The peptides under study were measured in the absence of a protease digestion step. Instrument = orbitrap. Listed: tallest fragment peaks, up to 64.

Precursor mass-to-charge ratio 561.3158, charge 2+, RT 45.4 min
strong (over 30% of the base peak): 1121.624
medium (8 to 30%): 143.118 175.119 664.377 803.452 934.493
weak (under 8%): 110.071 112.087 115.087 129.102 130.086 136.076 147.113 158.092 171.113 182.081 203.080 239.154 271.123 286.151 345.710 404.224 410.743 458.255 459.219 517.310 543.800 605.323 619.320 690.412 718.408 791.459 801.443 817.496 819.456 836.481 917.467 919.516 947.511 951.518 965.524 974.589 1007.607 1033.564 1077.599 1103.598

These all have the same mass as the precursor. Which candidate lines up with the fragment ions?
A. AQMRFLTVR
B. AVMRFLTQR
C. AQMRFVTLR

B, AVMRFLTQR. b and y ion matches: 2 for A, 12 for B and 2 for C.

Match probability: 99%
Peak annotations: 175.119 -> y(1), 404.224 -> y(3), 517.310 -> y(4), 664.377 -> y(5), 410.743 -> y(6) 2+, 951.518 -> y(7), 171.113 -> b(2), 458.255 -> b(4), 605.323 -> b(5), 718.408 -> b(6), 819.456 -> b(7), 947.511 -> b(8), 158.092 -> y(1)-NH3, 286.151 -> y(2)-NH3, 803.452 -> y(6)-NH3, 934.493 -> y(7)-NH3, 1033.564 -> y(8)-NH3, 801.443 -> b(7)-H2O, 143.118 -> a(2), 690.412 -> a(6), 791.459 -> a(7), 919.516 -> a(8), 1121.624 -> p, 112.087 -> imm(R-NH3)